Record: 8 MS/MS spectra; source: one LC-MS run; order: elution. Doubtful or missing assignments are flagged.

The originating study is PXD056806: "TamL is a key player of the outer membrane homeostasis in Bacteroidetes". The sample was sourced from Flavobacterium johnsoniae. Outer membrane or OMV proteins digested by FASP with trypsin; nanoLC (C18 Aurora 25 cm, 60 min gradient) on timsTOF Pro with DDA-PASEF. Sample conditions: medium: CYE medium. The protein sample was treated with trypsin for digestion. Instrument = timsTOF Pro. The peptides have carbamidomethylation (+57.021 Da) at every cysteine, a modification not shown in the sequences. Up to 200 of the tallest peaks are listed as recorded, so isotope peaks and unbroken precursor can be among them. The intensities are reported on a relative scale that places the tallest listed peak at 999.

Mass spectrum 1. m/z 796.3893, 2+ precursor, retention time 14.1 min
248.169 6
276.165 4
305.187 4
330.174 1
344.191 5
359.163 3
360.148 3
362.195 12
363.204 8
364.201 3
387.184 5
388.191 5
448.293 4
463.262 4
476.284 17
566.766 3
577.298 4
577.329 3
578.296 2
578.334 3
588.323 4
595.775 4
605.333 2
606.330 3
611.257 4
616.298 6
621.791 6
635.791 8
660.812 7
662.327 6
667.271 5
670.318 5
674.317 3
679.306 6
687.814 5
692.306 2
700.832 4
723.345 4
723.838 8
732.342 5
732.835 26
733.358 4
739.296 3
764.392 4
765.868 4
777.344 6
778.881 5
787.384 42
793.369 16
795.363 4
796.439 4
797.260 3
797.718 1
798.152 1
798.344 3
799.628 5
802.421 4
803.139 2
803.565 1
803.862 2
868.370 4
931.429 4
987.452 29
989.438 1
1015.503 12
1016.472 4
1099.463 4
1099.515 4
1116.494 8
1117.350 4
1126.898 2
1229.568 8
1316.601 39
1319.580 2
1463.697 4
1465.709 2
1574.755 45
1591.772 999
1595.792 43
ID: KFSIEGHTDNTGSAK
ID confidence: probable, 90%
Precursor error: +0.2 ppm; Species: Flavobacterium johnsoniae
Fragment assignments:
305.187 → y3
344.191 → y4-H2O
363.204 → b3
448.293 → a4
476.284 → b4
577.298 → y6
605.333 → b5
635.791 → b12-NH3++
674.317 → y7-H2O
679.306 → b13-NH3++
687.814 → b13++
723.345 → b14++
723.838 → y14-NH3++
732.342 → y14++
787.384 → precursor-H2O++
793.369 → y8
987.452 → y10
1015.503 → b9
1099.463 → y11-NH3
1116.494 → y11
1229.568 → y12
1316.601 → y13
1463.697 → y14
1591.772 → precursor

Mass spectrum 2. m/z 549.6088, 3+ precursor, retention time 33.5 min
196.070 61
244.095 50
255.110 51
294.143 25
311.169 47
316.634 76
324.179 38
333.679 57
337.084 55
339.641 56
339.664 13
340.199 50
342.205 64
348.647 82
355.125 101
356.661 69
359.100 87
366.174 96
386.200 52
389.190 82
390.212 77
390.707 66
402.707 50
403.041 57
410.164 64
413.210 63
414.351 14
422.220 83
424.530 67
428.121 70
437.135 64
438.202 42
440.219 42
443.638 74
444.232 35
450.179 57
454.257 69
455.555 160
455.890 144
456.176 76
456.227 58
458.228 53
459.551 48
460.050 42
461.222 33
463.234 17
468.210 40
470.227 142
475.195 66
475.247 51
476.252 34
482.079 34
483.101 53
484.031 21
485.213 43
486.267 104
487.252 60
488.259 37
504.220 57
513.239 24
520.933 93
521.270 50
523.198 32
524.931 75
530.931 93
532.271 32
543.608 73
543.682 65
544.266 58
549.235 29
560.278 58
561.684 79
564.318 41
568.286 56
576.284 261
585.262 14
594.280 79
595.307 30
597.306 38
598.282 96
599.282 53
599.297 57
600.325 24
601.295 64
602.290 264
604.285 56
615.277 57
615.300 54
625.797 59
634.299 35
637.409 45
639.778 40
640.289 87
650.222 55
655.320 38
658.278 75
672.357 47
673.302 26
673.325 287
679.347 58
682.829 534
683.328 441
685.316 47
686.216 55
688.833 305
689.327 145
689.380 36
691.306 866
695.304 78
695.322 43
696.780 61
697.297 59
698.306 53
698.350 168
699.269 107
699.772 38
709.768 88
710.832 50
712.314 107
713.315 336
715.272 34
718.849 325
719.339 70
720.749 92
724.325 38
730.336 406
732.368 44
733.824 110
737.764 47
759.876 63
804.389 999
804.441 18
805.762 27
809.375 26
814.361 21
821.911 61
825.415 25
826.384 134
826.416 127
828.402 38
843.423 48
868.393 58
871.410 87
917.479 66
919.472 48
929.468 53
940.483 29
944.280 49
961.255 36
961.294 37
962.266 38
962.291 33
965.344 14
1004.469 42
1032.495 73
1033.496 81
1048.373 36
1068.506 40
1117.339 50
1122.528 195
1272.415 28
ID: QKETQDLLN(-17.03)SCTVK
ID confidence: likely, 75%
Fragment assignments:
356.661 → b6-H2O++
386.200 → b3
402.707 → y7++
413.210 → b7-H2O++
422.220 → b7++
470.227 → b4-NH3
487.252 → b4
488.259 → b4 isotope
543.608 → precursor-H2O+++
576.284 → y5-H2O
594.280 → y5
597.306 → b5-H2O
598.282 → b5-NH3
599.282 → b5-NH3 isotope
615.300 → b5
673.302 → y6-H2O
691.306 → y6
712.314 → b6-H2O
713.315 → b6-NH3
730.336 → b6
759.876 → y13++
804.389 → y7
825.415 → b7-H2O
826.384 → b7-NH3
843.423 → b7
917.479 → y8
1032.495 → y9
1033.496 → y9 isotope
1122.528 → b10-H2O

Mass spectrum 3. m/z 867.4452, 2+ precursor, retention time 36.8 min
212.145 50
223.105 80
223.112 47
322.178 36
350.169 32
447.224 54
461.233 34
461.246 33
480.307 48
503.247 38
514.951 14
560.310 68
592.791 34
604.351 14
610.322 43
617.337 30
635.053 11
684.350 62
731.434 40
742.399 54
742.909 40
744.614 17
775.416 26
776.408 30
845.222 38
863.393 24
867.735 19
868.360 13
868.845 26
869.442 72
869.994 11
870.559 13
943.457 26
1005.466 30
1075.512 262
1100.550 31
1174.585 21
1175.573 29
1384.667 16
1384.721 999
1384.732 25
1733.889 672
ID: SYVPLVANDSAENKAR
ID confidence: probable, 90%
Precursor error: +0.8 ppm; Species: Flavobacterium johnsoniae
Fragment assignments:
223.105 → a2
322.178 → a3
350.169 → b3
447.224 → b4
560.310 → b5
610.322 → int(PLVAND)
617.337 → y5
684.350 → y13-NH3++
742.399 → y14++
775.416 → y7
1075.512 → y10
1174.585 → y11
1384.721 → y13
1733.889 → precursor

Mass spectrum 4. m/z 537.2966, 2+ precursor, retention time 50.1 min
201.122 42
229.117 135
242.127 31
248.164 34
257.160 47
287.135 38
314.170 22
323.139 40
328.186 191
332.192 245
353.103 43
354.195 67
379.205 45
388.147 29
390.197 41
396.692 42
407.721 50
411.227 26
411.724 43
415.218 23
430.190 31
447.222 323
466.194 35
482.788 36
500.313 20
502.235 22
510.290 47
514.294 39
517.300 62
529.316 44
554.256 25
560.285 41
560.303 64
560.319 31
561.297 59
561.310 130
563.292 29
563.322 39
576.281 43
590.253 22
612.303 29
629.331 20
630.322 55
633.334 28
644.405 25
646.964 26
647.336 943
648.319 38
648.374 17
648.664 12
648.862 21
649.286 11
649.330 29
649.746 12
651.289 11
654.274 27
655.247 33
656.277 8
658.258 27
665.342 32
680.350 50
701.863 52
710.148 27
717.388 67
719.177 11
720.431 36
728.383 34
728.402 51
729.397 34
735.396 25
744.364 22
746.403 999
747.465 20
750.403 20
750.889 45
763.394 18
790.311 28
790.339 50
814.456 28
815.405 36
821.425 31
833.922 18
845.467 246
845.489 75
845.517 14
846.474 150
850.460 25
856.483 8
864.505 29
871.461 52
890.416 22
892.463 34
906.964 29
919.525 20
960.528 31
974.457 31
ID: DLVVSLN(+0.98)GQK
ID confidence: confident, 99%
Precursor error: +2.1 ppm; Species: Flavobacterium johnsoniae
Fragment assignments:
201.122 → a2
229.117 → b2
257.160 → y2-H2O
328.186 → b3
332.192 → y3
415.218 → int(VSLN(+0.98))
430.190 → y4-NH3
447.222 → y4
514.294 → b5
560.303 → y5
629.331 → y6-H2O
647.336 → y6
728.402 → y7-H2O
746.403 → y7
845.467 → y8
846.474 → y8 isotope

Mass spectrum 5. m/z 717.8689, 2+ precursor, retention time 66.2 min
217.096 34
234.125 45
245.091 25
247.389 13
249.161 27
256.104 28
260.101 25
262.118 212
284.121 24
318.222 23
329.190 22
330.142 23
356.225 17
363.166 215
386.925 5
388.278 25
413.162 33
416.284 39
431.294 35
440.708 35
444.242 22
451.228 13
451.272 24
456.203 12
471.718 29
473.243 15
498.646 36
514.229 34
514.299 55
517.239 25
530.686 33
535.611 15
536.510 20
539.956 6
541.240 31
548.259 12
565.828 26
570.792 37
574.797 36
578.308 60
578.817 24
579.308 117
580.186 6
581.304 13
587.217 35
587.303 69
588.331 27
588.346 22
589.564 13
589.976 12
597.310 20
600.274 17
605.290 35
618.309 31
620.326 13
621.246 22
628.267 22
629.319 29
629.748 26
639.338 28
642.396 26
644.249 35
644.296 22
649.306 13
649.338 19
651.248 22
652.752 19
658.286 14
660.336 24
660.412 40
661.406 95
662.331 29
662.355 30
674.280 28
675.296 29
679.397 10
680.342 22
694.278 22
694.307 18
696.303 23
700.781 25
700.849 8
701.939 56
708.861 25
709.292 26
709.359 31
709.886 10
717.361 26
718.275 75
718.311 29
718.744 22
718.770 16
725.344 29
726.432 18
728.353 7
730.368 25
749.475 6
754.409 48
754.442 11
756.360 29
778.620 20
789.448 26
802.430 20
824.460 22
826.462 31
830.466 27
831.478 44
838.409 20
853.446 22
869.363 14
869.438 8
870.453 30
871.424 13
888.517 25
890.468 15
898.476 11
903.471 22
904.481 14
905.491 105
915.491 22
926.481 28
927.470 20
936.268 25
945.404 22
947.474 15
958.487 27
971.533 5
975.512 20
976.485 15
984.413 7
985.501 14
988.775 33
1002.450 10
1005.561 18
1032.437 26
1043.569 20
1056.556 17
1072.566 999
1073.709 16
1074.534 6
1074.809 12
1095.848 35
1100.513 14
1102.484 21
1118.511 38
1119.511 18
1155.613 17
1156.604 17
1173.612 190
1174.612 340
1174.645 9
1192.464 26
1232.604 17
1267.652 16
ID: NFTPADEPFVIGK
ID confidence: confident, 99%
Precursor error: +2.9 ppm
Fragment assignments:
234.125 → a2
245.091 → b2-NH3
262.118 → b2
284.121 → int(PAD)
363.166 → b3
416.284 → y4
514.229 → b5-NH3
514.299 → int(PFVIG)
578.308 → y11-H2O++
587.303 → y11++
628.267 → b6-H2O
660.412 → y6
708.861 → precursor-H2O++
709.359 → precursor-NH3++
789.448 → y7
958.487 → y9-NH3
975.512 → y9
1072.566 → y10
1100.513 → b10-H2O
1118.511 → b10
1119.511 → b10 isotope
1155.613 → y11-H2O
1173.612 → y11

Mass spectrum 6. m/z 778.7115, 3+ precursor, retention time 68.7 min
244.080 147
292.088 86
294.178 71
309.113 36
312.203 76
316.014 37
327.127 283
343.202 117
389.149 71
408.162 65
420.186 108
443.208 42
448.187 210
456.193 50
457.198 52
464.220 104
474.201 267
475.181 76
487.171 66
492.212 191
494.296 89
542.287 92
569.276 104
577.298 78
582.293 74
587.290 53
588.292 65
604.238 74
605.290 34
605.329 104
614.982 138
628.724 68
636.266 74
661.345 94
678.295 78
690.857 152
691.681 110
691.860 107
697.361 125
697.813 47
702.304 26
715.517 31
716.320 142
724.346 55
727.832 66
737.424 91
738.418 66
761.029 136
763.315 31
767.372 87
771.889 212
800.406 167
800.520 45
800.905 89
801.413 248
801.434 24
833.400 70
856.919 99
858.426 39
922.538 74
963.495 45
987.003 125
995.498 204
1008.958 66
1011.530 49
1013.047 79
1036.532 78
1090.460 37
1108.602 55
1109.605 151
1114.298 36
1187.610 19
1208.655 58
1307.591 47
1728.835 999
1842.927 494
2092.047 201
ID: ENTFIEGYGDVVSAN(+0.98)DKVTFK
ID confidence: likely, 75%
Fragment assignments:
294.178 → y2
327.127 → b3-H2O
343.202 → int(DKV)
464.220 → a4
474.201 → b4-H2O
475.181 → b4-NH3
492.212 → b4
494.296 → y4
577.298 → a5
587.290 → b5-H2O
605.290 → b5
690.857 → y13++
716.320 → b6-H2O
737.424 → y6
856.919 → y16-NH3++
987.003 → y18-NH3++
995.498 → y18++
1109.605 → y10
1208.655 → y11
1307.591 → b12-NH3
1842.927 → y17

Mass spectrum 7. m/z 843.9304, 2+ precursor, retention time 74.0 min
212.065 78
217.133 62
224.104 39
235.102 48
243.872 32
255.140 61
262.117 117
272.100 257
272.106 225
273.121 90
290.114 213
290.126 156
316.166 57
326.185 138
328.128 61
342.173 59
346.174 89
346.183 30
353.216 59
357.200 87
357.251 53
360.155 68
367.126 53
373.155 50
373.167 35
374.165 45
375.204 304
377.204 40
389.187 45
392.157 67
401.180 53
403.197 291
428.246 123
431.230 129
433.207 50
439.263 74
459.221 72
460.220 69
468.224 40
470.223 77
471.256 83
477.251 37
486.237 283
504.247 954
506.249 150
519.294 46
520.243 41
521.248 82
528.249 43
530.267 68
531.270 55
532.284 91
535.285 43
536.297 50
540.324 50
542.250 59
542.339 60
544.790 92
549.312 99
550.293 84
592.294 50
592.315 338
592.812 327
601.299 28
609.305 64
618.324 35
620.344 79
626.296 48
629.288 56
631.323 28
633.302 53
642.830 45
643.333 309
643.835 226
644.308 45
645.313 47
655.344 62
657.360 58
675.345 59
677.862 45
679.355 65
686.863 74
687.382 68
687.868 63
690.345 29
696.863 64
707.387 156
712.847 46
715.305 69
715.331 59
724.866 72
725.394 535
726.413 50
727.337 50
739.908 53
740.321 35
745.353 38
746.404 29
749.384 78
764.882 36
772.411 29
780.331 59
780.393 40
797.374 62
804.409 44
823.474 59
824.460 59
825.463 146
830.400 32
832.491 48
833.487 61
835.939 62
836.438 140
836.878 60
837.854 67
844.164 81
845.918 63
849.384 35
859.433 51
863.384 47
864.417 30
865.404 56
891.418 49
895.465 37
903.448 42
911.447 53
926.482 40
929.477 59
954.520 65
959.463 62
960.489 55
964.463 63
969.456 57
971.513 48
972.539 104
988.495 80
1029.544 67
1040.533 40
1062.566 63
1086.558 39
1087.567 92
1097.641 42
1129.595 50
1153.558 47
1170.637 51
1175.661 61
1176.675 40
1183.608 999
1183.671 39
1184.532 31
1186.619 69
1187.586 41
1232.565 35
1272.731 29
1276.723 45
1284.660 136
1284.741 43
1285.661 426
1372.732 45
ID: ASMITPDFVGQTIAVH
ID confidence: confident, 99%
Precursor error: +0.9 ppm; Species: Flavobacterium johnsoniae
Fragment assignments:
255.140 → y2
262.117 → a3
272.106 → b3-H2O
290.114 → b3
326.185 → y3
360.155 → int(PDF)
375.204 → a4
403.197 → b4
433.207 → int(SMIT)
439.263 → y4
459.221 → int(PDFV)
486.237 → b5-H2O
504.247 → b5
540.324 → y5
592.315 → y11++
592.812 → y11++ isotope
601.299 → b6
642.830 → y12++
707.387 → y7-H2O
725.394 → y7
764.882 → y14++
824.460 → y8
863.384 → b8
954.520 → y9-NH3
971.513 → y9
1086.558 → y10
1183.608 → y11
1284.660 → y12

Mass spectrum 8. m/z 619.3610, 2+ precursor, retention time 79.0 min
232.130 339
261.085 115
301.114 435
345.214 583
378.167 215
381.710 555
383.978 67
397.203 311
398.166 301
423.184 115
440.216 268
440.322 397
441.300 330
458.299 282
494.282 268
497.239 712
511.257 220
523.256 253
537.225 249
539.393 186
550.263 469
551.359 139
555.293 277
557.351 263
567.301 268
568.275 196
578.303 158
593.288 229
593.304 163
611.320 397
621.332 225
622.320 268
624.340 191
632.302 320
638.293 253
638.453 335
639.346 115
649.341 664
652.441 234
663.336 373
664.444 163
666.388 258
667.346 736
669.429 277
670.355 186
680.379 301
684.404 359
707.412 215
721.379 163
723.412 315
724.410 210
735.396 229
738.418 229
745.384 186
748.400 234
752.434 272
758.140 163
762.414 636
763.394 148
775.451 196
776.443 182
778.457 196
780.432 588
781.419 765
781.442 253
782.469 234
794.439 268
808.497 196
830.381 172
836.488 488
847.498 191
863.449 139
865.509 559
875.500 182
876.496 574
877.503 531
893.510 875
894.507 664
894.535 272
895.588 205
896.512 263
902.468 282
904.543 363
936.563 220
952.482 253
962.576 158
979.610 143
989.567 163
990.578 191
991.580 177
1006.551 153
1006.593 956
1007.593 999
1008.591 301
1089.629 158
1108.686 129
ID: GLGPDQVLILVN
ID confidence: confident, 99%
Precursor error: -0.3 ppm
Fragment assignments:
232.130 → y2
345.214 → y3
398.166 → int(GPDQ)
440.216 → b5
458.299 → y4
550.263 → b6-H2O
568.275 → b6
639.346 → a7
649.341 → b7-H2O
666.388 → int(PDQVLI)
667.346 → b7
752.434 → a8
762.414 → b8-H2O
763.394 → b8-NH3
780.432 → b8
781.442 → b8 isotope
875.500 → b9-H2O
876.496 → b9-NH3
877.503 → b9-NH3 isotope
893.510 → b9
894.507 → b9 isotope
896.512 → y8-NH3
989.567 → b10-NH3
990.578 → b10-NH3 isotope
991.580 → b10-NH3 2nd isotope
1006.593 → b10
1007.593 → b10 isotope
1008.591 → b10 2nd isotope